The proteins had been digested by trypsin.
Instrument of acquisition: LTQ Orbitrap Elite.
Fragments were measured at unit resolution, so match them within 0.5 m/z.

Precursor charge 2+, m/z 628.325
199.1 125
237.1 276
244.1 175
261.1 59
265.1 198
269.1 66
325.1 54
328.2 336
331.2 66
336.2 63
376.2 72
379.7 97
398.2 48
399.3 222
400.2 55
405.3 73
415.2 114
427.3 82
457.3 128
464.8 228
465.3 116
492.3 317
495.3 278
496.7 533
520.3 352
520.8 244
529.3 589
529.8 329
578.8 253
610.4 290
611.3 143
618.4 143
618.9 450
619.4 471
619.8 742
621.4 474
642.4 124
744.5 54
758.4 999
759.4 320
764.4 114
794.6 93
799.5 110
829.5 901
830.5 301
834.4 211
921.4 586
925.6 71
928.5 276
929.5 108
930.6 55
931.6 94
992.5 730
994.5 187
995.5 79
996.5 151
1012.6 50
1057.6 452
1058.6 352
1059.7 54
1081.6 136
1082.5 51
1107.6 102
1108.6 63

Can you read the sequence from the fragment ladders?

The precursor at m/z 628.325 with charge 2+ has a neutral mass of 1254.635 Da.

Stepping through the y ions from the C-terminus, beginning from water plus a proton (19.018):
y? 405.3: +386.3 = an unresolved gap
y? 492.3: +87.0 = S
y? 621.4: +129.1 = E
y? 758.4: +137.0 = H
y? 829.5: +71.1 = A
y? 928.5: +99.0 = V
y? 1057.6: +129.1 = E
Delta mass, final y ion to intact peptide (MH+): 198.0 = a gap that could be P + T, or V + V

For the b series, read from the N-terminus and start from a proton (1.007):
b2 199.1: +198.1 = a gap that could be P + T, or V + V
b3 328.2: +129.1 = E
b4 427.3: +99.1 = V
b? 764.4: +337.1 = an unresolved gap
b? 1081.6: +317.2 = a gap that could be M + W
Final b -> MH+ less water: 156.0 = R

Joining the ladders at b 1081.6 and y 405.3: 230.2 = a gap that could be D + D, or E + T, or M + V

From these steps alone: <gap 198.1>EVAHES<gap 230.2>R.

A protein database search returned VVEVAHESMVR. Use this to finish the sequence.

VV accounts for the 198.1 gap (calc. 198.137).
MV accounts for the 230.2 gap (calc. 230.109).
Peptide mass: 1254.639 Da (calculated).

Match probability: 99%
Peak identities: 405.3 [y3], 492.3 [y4], 621.4 [y5], 758.4 [y6], 379.7 [y6^2], 829.5 [y7], 415.2 [y7^2], 928.5 [y8], 464.8 [y8^2], 1057.6 [y9], 529.3 [y9^2], 578.8 [y10^2], 199.1 [b2], 328.2 [b3], 427.3 [b4], 764.4 [b7], 1081.6 [b10], 399.3 [a4], 619.4 [prec-18^2], 759.4 [y6 M+1], 830.5 [y7 M+1], 929.5 [y8 M+1], 1058.6 [y9 M+1], 1082.5 [b10 M+1]